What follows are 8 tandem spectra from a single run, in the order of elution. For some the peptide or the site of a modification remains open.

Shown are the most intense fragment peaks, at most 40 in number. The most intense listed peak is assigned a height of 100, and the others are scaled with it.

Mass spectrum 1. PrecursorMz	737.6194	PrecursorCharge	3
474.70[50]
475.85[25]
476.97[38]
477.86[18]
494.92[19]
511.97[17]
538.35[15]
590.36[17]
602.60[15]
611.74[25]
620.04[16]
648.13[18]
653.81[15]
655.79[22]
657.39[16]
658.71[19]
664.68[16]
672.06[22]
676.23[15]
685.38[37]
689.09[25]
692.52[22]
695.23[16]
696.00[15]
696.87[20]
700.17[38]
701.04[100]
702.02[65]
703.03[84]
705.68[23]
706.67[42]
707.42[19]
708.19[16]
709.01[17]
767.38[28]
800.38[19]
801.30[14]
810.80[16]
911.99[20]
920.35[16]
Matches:
#1 GGADSSDSQDSQQM[Oxidation]DAY[Phospho]VPR at M+1	fairly confident
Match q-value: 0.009 | Species: Homo sapiens | Order not fixed by the main ion series: G1-D7, D10-M14, A16-R20
Peak assignments: 590.36 -> b7 | 685.38 -> y5 | 703.03 -> y11++ | 767.38 -> y12++ | 800.38 -> y6 | 810.80 -> y13++ | 920.35 -> b10 or b17++

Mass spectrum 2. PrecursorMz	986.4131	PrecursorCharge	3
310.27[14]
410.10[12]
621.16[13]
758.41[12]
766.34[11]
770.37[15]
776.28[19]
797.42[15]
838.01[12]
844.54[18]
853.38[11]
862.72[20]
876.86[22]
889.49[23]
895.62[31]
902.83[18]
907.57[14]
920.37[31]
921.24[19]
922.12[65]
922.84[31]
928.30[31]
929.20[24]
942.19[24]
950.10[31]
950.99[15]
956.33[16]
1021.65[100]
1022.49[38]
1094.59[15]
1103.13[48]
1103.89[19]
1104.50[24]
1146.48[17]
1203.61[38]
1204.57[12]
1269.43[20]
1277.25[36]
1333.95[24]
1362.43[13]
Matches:
#1 SSTQM[Oxidation]NSYSDSGYQEAGSFHNSQNVSK at M+1	leaning
#2 SSTQM[Oxidation]N[Deamidated]SYSDSGYQEAGSFHNSQNVSK	doubtful
#3 SSTQ[Deamidated]M[Oxidation]NSYSDSGYQEAGSFHNSQNVSK	doubtful
Species: Homo sapiens
Peak assignments for the first candidate: 758.41 -> y7-H2O or y14-NH3++ | 776.28 -> y7 | 876.86 -> y16++ or b16++ | 920.37 -> y17++ | 928.30 -> y25+++ | 1021.65 -> y19++ | 1103.13 -> y20++ | 1146.48 -> y21++ | 1203.61 -> y22++ | 1277.25 -> y23++ | 1362.43 -> b25++

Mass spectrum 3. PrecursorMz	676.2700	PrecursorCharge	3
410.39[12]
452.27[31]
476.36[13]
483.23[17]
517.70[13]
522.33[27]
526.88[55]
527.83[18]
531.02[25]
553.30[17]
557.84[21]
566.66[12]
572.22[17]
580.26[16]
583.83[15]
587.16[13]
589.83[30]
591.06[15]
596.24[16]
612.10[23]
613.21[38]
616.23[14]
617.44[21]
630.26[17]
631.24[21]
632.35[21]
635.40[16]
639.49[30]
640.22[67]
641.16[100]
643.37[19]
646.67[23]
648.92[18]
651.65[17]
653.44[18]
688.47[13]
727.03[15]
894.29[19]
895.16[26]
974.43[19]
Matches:
#1 YRPY[Phospho]DGAASAY[Phospho]AQNYR at M+1	doubtful
#2 Y[Phospho]RPYDGAASAY[Phospho]AQNYR at M+1	doubtful
#3 YRPYDGAAS[Phospho]AY[Phospho]AQNYR at M+1	doubtful
Peak assignments for the first candidate: 452.27 -> y3 | 526.88 -> y8++ | 580.26 -> y4 | 688.47 -> b11++ | 894.29 -> y6 | 974.43 -> b8

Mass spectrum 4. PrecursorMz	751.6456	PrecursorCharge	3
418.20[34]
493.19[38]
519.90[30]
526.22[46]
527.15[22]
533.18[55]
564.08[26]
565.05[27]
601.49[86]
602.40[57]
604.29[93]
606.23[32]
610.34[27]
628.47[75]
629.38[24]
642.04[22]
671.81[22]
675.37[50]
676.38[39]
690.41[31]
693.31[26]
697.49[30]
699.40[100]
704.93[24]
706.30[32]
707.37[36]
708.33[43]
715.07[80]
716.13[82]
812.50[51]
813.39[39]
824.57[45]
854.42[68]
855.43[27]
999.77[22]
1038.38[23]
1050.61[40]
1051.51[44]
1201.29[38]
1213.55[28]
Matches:
#1 GPVSGTEPEPVYSM[Oxidation]EAADY[Phospho]R at M+2	fairly confident
Species: Homo sapiens | Order not fixed by the main ion series: G1-V3, S4-E7, P8-E9, P10-V11, S13-E15, Y19-R20
Peak assignments: 418.20 -> y2 | 519.90 -> y8++ | 526.22 -> b11++ | 533.18 -> y3 | 601.49 -> y9++ | 604.29 -> y4 | 610.34 -> b7-H2O | 628.47 -> b7 | 629.38 -> b7 isotope | 642.04 -> b13-H2O++ or y10-H2O++ | 675.37 -> y5 | 699.40 -> y11++ | 707.37 -> b8-H2O | 812.50 -> y13++ | 824.57 -> b16++ | 854.42 -> b9 | 855.43 -> b9 isotope | 999.77 -> y17++ | 1038.38 -> y8 | 1050.61 -> b11 | 1213.55 -> b12

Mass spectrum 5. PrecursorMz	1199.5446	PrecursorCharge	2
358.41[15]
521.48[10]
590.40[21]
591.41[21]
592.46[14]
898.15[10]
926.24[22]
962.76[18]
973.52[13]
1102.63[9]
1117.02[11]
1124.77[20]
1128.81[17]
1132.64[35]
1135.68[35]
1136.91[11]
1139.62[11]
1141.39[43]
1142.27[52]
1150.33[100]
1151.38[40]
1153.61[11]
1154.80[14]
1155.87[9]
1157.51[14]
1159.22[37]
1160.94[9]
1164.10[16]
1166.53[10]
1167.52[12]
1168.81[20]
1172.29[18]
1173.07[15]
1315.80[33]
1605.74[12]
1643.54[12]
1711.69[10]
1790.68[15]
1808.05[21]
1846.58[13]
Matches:
#1 RLS[Phospho]PPSSSAASSYSFSDLNSTR at M+1	doubtful
#2 RLSPPSSSAASSY[Phospho]SFSDLNSTR at M+1	doubtful
#3 RLSPPSSSAASSYS[Phospho]FSDLNSTR at M+1	doubtful
Peak assignments for the first candidate: 590.40 -> y5 | 1150.33 -> p-H3PO4++ | 1605.74 -> b15 | 1790.68 -> b17-NH3

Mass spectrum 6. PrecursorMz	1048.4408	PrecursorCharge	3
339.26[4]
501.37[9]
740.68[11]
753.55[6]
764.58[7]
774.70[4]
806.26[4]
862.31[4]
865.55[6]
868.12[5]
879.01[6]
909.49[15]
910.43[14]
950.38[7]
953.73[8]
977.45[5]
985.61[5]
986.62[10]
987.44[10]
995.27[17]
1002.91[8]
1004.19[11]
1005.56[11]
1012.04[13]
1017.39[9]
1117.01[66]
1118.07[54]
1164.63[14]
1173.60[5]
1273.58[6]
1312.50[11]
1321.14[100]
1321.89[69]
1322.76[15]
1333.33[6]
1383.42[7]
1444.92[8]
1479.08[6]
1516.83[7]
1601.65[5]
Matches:
#1 ANDTVPPTIPYNQSYDQNTGGSYNS[Phospho]SDR at M+2	doubtful
#2 ANDTVPPTIPYNQSYDQNTGGSYNSS[Phospho]DR at M+2	doubtful
#3 ANDTVPPTIPYNQSYDQNTGGS[Phospho]YNSSDR at M+2	doubtful
#4 ANDTVPPTIPYNQSYDQNTGGSY[Phospho]NSSDR at M+2	doubtful
Peak assignments for the first candidate: 501.37 -> b5 | 740.68 -> y13++ or b14-H2O++ | 909.49 -> b9 | 986.62 -> y17++ | 1004.19 -> y9-H2O | 1117.01 -> y19++ | 1164.63 -> y20-H2O++ | 1173.60 -> y20++ | 1312.50 -> y23-NH3++ or y23-H2O++ | 1321.14 -> y23++ | 1321.89 -> y24-H3PO4++ | 1383.42 -> b25++ | 1479.08 -> y26++

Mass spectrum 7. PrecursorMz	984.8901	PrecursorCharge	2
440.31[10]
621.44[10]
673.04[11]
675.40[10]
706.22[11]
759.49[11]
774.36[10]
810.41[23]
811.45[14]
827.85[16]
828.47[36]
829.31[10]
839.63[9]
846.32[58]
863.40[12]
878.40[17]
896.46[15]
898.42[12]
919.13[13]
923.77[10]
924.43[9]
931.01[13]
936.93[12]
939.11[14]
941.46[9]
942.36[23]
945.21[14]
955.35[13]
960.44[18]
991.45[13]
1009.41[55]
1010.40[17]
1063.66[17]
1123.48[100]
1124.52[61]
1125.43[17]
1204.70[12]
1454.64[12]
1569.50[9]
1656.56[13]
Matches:
#1 SSLDLSY[Phospho]YPTSSSTSFM[Oxidation]	leaning
Peak assignments: 675.40 -> y6 | 828.47 -> b7-H2O | 829.31 -> b7-H2O isotope | 846.32 -> b7 | 863.40 -> y8 | 942.36 -> y9-H2O | 960.44 -> y9 | 991.45 -> b8-H2O | 1009.41 -> b8 | 1010.40 -> b8 isotope | 1123.48 -> y10 | 1124.52 -> y10 isotope | 1569.50 -> b14 | 1656.56 -> b15

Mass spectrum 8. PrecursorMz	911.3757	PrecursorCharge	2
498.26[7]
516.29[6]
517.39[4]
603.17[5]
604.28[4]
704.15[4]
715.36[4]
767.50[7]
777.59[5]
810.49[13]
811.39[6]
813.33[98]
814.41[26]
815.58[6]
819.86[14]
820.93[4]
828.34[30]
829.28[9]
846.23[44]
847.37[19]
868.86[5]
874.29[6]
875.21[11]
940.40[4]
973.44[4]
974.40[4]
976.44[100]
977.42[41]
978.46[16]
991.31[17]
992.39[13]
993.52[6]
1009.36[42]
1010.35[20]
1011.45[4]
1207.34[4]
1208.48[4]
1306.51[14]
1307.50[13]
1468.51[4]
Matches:
#1 SSLDLSY[Phospho]YPTSSSTSF	fairly confident
Species: Homo sapiens | Order not fixed by the main ion series: S1-L5, P9-T10, T14-F16
Peak assignments: 498.26 -> b5-H2O | 516.29 -> b5 | 603.17 -> b6 | 813.33 -> y8 | 814.41 -> y8 isotope | 828.34 -> b7-H2O | 829.28 -> b7-H2O isotope | 846.23 -> b7 | 847.37 -> b7 isotope | 976.44 -> y9 | 977.42 -> y9 isotope | 991.31 -> b8-H2O | 992.39 -> b8-H2O isotope | 1009.36 -> b8 | 1010.35 -> b8 isotope | 1207.34 -> b10 | 1208.48 -> b10 isotope | 1306.51 -> y11 | 1307.50 -> y11 isotope | 1468.51 -> b13

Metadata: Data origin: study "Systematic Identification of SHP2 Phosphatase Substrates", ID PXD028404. The sample comes from Homo sapiens. The sample: strain: HEK293 SHP2 knockout; material: cells; genotype: SHP2 C459S/D425A substrate-trapping mutant. The protein sample was treated with trypsin for digestion. The instrument was LTQ Orbitrap Velos, and the fragmentation method was CID. Fragments were measured at unit resolution, so match them within 0.5 m/z.